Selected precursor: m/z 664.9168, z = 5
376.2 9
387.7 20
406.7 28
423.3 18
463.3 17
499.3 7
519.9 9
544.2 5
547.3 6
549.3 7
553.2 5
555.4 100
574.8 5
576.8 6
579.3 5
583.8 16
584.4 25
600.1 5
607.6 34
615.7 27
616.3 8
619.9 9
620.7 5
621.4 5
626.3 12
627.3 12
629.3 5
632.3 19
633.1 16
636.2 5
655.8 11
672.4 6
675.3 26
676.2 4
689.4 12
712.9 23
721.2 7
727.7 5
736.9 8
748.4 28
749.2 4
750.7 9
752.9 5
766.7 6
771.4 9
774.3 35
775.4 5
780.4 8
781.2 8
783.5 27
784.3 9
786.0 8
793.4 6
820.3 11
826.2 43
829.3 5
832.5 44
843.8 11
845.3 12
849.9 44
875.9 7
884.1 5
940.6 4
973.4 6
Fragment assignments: {"376.2": "y1", "406.7": "y5 2+", "463.3": "y6 2+", "519.9": "y7 2+", "547.3": "b3", "555.4": "y13 3+", "583.8": "y8 2+", "626.3": "y3", "675.3": "b4", "676.2": "b4 isotope", "689.4": "y17 3+", "712.9": "y10 2+", "748.4": "y11 2+", "774.3": "b5", "775.4": "b5 isotope", "780.4": "b13-H3PO4 2+", "826.2": "y20 3+", "832.5": "y13 2+", "845.3": "b6", "849.9": "y21 3+", "875.9": "y14 2+", "973.4": "b7"}
Match: [+229.1629]-DSDQVAQS[+79.9663]DGEESPAAEEQLLGEHIK[+229.1629]
Confidence in the match: 0.98
Runners-up: n/a
Formula: C130[13C]8H221N34[15N]2O56P
Source protein: Protein transport protein Sec31A (SEC31A, O94979)
Position in protein: 520-545
Organism: Homo sapiens

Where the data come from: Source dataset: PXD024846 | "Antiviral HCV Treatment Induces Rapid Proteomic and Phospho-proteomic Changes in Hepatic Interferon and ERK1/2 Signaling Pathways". This sample is of Homo sapiens origin. Lysates reduced, alkylated, methanol/chloroform precipitated, LysC/trypsin digested, TMT10plex labelled, pooled; Fe-NTA phosphopeptide enrichment; nanoLC C18 Orbitrap, SPS-MS3 (HCD) and a second HCD-MS2 ion-trap analysis. Sample conditions: material: liver biopsy; clinical group: chronic hepatitis C virus infection; treatment: before and after direct-acting antiviral therapy mixed in TMT plex. Note that the instrument was Orbitrap Fusion. Fragment m/z values are accurate only to about 0.5.